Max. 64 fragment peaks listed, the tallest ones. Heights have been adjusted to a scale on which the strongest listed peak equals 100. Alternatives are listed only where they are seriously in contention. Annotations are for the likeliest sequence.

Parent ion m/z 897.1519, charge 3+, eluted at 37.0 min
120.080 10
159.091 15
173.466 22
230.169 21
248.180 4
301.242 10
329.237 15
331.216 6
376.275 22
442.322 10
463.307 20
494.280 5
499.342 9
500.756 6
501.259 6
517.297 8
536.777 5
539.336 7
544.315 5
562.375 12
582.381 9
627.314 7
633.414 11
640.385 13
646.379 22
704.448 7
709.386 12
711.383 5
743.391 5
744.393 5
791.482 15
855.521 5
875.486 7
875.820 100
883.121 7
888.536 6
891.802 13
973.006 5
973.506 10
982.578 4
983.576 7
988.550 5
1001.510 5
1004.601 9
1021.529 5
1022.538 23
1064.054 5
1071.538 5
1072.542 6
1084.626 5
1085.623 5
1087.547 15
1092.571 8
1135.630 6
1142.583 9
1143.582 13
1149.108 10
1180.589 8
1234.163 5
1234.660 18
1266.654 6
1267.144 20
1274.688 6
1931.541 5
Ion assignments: 376.275 y1 | 463.307 y2 | 562.375 y3 | 633.414 y4 | 704.448 y5 | 791.482 y6 | 1135.630 y10 | 1022.538 y18 2+ | 329.237 b1 | 442.322 b2 | 499.342 b3 | 646.379 b4 | 1087.547 y19-NH3 2+ | 582.381 b4-CH4SO | 301.242 a1 | 875.820 p-CH4SO 3+ | 120.080 imm F | 230.169 tag ion
Peptide: (tmt)-VLGM(ox)PPFVADFLMGGVSAAVSK(tmt), carrying a sodium ion in place of a proton (+21.982 Da) at an undetermined site
ID confidence: 90%
Protein: ADP/ATP translocase (CTHT_0015330, G0S1Y8)
Protein positions: 9-30
Neutral mass: 2688.434 Da

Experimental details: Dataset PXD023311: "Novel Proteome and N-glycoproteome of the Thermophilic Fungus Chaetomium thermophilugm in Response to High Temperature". The sample under study is from Thermochaetoides thermophila. The sample: strain: CGMCC 3.17990; material: mycelium; medium: CCM medium; time: 3 days growth; temperature: 30, 50 and 55 °C mixed in one TMT set; fraction: 13. Protease: trypsin. Instrument used: Q Exactive Plus. Fragmentation used: HCD.